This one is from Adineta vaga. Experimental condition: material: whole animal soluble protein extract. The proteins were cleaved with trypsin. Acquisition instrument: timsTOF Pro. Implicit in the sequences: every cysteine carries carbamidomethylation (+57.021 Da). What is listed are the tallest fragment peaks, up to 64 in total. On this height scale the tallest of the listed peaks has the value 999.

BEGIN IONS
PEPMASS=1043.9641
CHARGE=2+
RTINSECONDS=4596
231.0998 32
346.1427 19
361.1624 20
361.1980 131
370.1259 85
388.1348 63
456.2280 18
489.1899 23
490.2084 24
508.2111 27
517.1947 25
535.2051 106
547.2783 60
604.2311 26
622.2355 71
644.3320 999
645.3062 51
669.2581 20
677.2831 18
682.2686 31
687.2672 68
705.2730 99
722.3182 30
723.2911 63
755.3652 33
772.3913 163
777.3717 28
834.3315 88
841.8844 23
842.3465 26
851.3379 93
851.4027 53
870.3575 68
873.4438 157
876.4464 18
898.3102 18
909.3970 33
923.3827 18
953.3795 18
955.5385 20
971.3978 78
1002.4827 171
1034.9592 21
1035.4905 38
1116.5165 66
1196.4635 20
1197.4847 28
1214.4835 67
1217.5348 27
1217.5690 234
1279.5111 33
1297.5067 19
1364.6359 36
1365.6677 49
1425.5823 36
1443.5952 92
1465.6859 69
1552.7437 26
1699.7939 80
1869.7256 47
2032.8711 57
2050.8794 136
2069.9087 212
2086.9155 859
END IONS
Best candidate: EEEFSTFTNETQPWWR
Match confidence: 99%
Molecular formula: C95H127N23O31
Error: +3.3 ppm
Share of listed intensity explained: 75%
Neutral mass: 2085.914 Da
Explained peaks: 231.0998 -> a2, 361.1980 -> y2, 370.1259 -> b3-18, 388.1348 -> b3, 517.1947 -> b4-18, 535.2051 -> b4, 547.2783 -> y3, 604.2311 -> b5-18, 622.2355 -> b5, 644.3320 -> y4, 705.2730 -> b6-18, 723.2911 -> b6, 755.3652 -> y5-17, 772.3913 -> y5, 841.8844 -> y13-17^2+, 870.3575 -> b7, 873.4438 -> y6, 953.3795 -> b8-18, 971.3978 -> b8, 1002.4827 -> y7, 1034.9592 -> prec-18^2+, 1116.5165 -> y8, 1196.4635 -> b10-18, 1214.4835 -> b10, 1217.5690 -> y9, 1297.5067 -> b11-18, 1364.6359 -> y10, 1425.5823 -> b12-18, 1443.5952 -> b12, 1465.6859 -> y11, 1552.7437 -> y12, 1699.7939 -> y13, 2086.9155 -> prec